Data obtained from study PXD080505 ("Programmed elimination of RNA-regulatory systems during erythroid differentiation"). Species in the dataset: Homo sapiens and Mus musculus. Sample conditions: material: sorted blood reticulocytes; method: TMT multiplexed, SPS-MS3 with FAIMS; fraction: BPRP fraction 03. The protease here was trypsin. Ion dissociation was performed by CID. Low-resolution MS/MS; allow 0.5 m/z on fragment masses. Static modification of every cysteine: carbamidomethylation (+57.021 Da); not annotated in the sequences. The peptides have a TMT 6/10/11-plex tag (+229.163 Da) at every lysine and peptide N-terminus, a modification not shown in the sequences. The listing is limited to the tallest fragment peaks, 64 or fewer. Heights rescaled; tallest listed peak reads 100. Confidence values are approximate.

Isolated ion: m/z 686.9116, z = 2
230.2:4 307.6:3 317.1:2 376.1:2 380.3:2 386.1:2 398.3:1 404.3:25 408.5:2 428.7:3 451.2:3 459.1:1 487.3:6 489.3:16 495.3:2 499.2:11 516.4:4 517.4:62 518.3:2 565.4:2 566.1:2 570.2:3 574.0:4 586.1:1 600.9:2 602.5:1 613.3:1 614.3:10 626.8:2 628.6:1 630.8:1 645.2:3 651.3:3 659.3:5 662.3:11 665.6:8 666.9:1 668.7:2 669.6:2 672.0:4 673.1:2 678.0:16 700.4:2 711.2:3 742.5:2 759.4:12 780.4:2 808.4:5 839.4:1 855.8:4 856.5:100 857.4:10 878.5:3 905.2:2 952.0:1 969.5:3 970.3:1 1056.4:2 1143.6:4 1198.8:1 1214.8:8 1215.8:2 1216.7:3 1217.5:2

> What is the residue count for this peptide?
It contains 11 residues.

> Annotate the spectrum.
y5 at 565.4; y6 at 662.3; y7 at 759.4; y7^2 at 380.3; y8 at 856.5; y8^2 at 428.7; y9 at 969.5; b2 at 404.3; b3 at 517.4; b4 at 614.3; b5 at 711.2; b6 at 808.4; y4-NH3 at 451.2; y6-NH3 at 645.2; b3-H2O at 499.2; a3 at 489.3; precursor-H2O^2 at 678.0; b3 iso1 at 518.3; y8 iso1 at 857.4

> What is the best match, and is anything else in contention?
SSLPPPPPPVR
Match confidence: very high

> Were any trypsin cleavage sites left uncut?
It has none.

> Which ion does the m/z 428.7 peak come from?
m/z: 428.7 | Ion: y8^2 | Description: the last 8 residues (PPPPPPVR), charge 2+

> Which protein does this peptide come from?
Amyloid beta A4 precursor protein-binding family B member 1-interacting protein (Apbb1ip, Q8R5A3, Mus musculus), residues 519 to 529.